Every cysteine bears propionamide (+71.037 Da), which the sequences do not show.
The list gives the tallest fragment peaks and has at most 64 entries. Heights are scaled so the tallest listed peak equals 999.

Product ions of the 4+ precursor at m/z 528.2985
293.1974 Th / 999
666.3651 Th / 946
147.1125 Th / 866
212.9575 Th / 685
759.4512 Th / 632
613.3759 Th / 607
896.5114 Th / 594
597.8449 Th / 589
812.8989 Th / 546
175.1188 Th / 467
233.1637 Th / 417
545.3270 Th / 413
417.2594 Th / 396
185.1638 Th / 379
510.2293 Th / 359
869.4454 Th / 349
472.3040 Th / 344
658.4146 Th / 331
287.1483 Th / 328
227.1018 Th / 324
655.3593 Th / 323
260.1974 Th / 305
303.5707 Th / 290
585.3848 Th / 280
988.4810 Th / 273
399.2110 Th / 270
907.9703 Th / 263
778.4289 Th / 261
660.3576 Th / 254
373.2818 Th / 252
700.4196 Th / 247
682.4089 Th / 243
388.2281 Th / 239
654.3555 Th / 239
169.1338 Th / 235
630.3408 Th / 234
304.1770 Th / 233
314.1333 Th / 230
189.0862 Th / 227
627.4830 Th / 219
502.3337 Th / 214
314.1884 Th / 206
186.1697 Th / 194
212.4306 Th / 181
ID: LFRPVSTDGQLHTLGDLLK
Assignment confidence: 0.99
Formula: C95H156N26O28 | Calculated mass: 2109.1582 Da | Precursor error: +3.1 ppm | Bonds covered: 13 of 18 | Protein's organism: Bos taurus | Neutral mass: 2109.165 Da
Assigned peaks:
293.1974 Th / 999 = ?
666.3651 Th / 946 = y18+++
147.1125 Th / 866 = y1
212.9575 Th / 685 = ?
759.4512 Th / 632 = y7
613.3759 Th / 607 = b5
896.5114 Th / 594 = y8
597.8449 Th / 589 = y11++
812.8989 Th / 546 = ?
175.1188 Th / 467 = ?
233.1637 Th / 417 = a2
545.3270 Th / 413 = y5
417.2594 Th / 396 = b3
185.1638 Th / 379 = ?
510.2293 Th / 359 = ?
869.4454 Th / 349 = b16++
472.3040 Th / 344 = ?
658.4146 Th / 331 = y6
287.1483 Th / 328 = ?
227.1018 Th / 324 = ?
655.3593 Th / 323 = y12++
260.1974 Th / 305 = y2
303.5707 Th / 290 = ?
585.3848 Th / 280 = a5
988.4810 Th / 273 = ?
399.2110 Th / 270 = ?
907.9703 Th / 263 = ?
778.4289 Th / 261 = ?
660.3576 Th / 254 = ?
373.2818 Th / 252 = y3
700.4196 Th / 247 = b6
682.4089 Th / 243 = b6-H2O
388.2281 Th / 239 = ?
654.3555 Th / 239 = ?
169.1338 Th / 235 = ?
630.3408 Th / 234 = ?
304.1770 Th / 233 = int. FR
314.1333 Th / 230 = ?
189.0862 Th / 227 = int. ST
627.4830 Th / 219 = ?
502.3337 Th / 214 = ?
314.1884 Th / 206 = ?
186.1697 Th / 194 = ?
212.4306 Th / 181 = ?

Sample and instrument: Biological source: Bos taurus. Protein digestion was performed with trypsin. Spectra were acquired on Q Exactive HF.